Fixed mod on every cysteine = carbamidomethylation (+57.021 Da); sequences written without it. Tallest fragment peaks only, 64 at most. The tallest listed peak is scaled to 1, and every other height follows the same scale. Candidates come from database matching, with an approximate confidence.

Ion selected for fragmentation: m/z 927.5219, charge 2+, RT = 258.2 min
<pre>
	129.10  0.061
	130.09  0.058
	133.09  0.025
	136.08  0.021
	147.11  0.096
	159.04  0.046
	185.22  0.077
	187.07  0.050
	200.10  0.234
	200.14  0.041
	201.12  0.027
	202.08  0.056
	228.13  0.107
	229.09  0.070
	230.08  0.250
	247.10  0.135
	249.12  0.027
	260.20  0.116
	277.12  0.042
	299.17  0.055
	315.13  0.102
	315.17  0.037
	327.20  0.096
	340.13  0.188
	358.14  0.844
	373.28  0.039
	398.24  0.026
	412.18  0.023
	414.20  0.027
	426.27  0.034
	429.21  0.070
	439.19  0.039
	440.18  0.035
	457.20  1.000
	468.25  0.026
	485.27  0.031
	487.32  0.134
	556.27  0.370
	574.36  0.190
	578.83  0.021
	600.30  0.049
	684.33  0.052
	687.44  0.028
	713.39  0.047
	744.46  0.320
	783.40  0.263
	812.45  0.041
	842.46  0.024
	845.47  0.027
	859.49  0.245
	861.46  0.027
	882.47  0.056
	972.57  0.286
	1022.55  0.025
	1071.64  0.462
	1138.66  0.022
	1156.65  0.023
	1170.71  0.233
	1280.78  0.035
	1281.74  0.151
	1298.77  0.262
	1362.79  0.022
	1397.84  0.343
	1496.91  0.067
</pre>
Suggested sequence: (carb)-DAQVVQVVLDGLSNILK
P(correct): 0.99
Could also be: -
Modified residues: carbamylation on the N-terminus
Share of listed intensity explained: 87%
Bonds covered: 16 of 16
Protein: Importin subunit alpha-3 (KPNA4, O00629)
Species: Homo sapiens
Neutral mass: 1853.029 Da
Order not fixed by the main ion series: none
Assignments:
m/z 147.11: y1+
m/z 260.20: y2+
m/z 373.28: y3+
m/z 487.32: y4+
m/z 574.36: y5+
m/z 687.44: y6+
m/z 744.46: y7+
m/z 859.49: y8+
m/z 972.57: y9+
m/z 1071.64: y10+
m/z 1170.71: y11+
m/z 1298.77: y12+
m/z 1397.84: y13+
m/z 1496.91: y14+
m/z 159.04: b1+
m/z 230.08: b2+
m/z 358.14: b3+
m/z 457.20: b4+
m/z 556.27: b5+
m/z 684.33: b6+
m/z 783.40: b7+
m/z 882.47: b8+
m/z 129.10: y1-H2O+
m/z 130.09: y1-NH3+
m/z 842.46: y8-NH3+
m/z 1281.74: y12-NH3+
m/z 340.13: b3-H2O+
m/z 439.19: b4-H2O+
m/z 440.18: b4-NH3+
m/z 202.08: a2+
m/z 429.21: a4+
m/z 200.10: internal-AQ
m/z 201.12: internal-LS
m/z 228.13: internal-QV
m/z 299.17: internal-AQV
m/z 315.17: internal-LSN
m/z 327.20: internal-QVV
m/z 398.24: internal-AQVV
m/z 426.27: internal-VVQV

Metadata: In terms of species, the sample is from Homo sapiens. The sample: material: high-grade serous ovarian tumour tissue; clinical group: high-grade serous ovarian cancer. The peptides come from proteins digested with trypsin. Method used for fragmentation: HCD.